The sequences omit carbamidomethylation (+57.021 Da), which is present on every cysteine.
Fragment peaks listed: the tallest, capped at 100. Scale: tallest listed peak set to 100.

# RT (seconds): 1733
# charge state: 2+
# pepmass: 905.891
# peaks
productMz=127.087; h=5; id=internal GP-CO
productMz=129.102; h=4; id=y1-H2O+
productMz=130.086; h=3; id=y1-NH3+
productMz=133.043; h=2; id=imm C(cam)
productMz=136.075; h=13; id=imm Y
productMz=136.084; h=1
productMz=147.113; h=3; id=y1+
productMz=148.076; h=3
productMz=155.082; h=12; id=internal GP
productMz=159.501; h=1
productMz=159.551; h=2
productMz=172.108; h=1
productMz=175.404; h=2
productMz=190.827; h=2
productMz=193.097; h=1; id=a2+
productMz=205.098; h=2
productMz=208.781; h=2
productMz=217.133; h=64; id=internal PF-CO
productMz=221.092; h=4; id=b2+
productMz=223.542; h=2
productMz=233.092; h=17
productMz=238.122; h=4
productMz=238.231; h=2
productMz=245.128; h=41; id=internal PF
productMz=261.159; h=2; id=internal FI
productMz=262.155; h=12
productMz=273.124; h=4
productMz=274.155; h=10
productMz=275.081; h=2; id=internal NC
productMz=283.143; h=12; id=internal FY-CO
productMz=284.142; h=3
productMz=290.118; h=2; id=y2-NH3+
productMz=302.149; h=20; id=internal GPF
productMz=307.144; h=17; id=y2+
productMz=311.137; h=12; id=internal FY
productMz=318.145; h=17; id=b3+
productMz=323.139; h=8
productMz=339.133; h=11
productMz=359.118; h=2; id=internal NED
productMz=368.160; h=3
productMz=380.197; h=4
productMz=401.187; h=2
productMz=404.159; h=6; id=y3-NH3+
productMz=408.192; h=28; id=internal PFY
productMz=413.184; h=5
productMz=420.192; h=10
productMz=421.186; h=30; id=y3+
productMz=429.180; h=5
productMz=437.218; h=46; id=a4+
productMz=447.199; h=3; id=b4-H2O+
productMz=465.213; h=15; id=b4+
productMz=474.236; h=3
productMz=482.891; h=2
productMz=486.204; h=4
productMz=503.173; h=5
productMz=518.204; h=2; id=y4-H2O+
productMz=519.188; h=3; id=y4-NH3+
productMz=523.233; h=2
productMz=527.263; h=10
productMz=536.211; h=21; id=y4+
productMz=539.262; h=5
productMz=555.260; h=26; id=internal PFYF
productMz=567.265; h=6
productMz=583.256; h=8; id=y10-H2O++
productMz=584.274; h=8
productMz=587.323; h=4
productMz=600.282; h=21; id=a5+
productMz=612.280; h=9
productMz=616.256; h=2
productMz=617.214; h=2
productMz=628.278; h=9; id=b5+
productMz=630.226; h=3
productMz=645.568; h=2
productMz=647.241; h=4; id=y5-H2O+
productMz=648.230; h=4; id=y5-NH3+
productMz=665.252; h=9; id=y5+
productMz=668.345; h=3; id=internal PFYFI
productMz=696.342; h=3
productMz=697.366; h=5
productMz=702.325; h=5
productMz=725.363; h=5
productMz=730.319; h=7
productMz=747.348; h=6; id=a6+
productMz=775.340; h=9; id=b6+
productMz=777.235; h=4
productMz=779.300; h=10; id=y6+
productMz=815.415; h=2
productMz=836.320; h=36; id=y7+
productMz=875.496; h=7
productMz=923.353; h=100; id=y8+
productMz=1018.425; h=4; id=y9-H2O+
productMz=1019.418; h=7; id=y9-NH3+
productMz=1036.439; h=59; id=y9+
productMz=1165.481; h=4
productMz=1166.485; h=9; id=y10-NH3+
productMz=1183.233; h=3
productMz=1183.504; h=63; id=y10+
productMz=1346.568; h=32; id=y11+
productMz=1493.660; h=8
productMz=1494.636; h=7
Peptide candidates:
1. YGPFYFISGNEDNCK (99%)
Mods: only the fixed ones; Molecular formula: C82H111N19O26S; Calculated monoisotopic mass: 1809.7668 Da; Observed mass: 1809.767 Da; Order not fixed by the main ion series: Y1-G2

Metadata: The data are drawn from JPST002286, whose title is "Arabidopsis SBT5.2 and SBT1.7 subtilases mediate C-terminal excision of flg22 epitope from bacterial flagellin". The sample: organism: Arabidopsis thaliana; strain: Columbia; material: native 2D gel piece of submerged culture medium; genotype: wild type; medium: B5 liquid medium with 1% sucrose; extract: in-gel Lys-C/trypsin digest. The protease used was trypsin. MS/MS on Q Exactive, fragmentation by HCD.